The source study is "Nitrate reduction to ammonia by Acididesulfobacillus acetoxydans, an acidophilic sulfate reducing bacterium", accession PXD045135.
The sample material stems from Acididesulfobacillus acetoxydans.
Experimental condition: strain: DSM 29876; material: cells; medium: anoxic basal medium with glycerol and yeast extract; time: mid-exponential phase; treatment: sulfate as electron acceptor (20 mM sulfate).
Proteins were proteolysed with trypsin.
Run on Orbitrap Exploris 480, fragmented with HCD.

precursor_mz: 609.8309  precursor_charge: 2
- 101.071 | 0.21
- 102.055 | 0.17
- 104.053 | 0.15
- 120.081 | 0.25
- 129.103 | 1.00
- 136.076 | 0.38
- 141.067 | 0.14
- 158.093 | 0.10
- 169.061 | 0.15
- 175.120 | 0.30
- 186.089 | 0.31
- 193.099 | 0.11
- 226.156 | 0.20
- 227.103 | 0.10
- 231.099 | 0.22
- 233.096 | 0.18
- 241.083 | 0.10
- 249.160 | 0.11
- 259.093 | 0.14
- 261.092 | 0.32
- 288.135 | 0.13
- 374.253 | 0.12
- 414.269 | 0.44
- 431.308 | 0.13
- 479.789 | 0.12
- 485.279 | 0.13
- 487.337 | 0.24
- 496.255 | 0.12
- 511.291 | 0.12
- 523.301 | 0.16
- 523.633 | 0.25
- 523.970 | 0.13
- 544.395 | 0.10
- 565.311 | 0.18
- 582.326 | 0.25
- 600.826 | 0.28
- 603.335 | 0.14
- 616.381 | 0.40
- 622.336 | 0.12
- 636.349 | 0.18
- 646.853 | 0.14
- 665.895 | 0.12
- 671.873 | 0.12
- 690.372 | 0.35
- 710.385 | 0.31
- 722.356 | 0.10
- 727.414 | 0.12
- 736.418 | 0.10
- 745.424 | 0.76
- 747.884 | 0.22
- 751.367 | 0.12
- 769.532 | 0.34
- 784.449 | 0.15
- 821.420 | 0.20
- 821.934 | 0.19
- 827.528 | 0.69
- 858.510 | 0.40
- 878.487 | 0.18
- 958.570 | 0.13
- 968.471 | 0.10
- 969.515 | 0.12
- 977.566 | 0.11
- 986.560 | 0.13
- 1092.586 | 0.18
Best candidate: EMMPWLKKR, probability 99%
Mods: none | Precursor mass error: +4.9 ppm | Bond coverage: 5 of 8 | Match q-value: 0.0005 | Source protein: Ketol-acid reductoisomerase (NADP(+)) (ilvC, A0A8S0XBV1) | Protein positions: 323-331 | Species: Acididesulfobacillus acetoxydans | Measured neutral mass: 1217.647 Da
Annotation:
827.528,y6
414.269,y6(2+)
261.092,b2
175.120,y1
600.826,precursor-18(2+)
233.096,a2
102.055,a1
104.053,immonium M
958.570,y7
431.308,y3
479.789,y7(2+)
158.093,y1-17
544.395,y4